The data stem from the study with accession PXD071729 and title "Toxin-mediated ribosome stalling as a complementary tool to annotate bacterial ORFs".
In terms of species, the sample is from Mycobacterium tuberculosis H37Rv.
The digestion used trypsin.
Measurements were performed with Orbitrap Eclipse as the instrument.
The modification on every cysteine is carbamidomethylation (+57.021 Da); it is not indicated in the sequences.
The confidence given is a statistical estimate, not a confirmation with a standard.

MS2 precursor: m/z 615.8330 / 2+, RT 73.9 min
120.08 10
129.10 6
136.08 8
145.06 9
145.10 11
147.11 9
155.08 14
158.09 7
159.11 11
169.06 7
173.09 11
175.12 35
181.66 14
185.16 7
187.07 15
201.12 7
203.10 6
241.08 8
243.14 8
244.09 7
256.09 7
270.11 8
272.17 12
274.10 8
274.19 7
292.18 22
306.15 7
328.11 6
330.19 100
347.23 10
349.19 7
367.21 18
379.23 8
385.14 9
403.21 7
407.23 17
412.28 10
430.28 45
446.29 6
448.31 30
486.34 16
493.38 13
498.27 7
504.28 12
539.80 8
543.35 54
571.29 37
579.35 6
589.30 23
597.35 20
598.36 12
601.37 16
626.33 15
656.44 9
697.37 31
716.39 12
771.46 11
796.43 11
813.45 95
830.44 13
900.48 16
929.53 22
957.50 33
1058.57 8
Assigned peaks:
129.10,y1-H2O
145.10,a2
147.11,y1
155.08,b2-H2O
173.09,b2
347.23,y3
446.29,y4
543.35,y5
656.44,y6
771.46,y7
929.53,y9
1058.57,y10
Likeliest peptide: ATEGTDIPVTVK (high)
Molecular formula: C53H91N13O20 | Cleavages seen: 8 of 11 | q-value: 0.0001 | Order taken from the database: A1-T2, G4-T5, T10-V11
Probably co-isolated: SGEGSPDDLVVR/2 at m/z 615.80, with b2 145.06, y1 175.12, b3 274.10, y2 274.19, y4 486.34, y5 601.37, y6 716.39, y7 813.45, y8 900.48, y9 957.50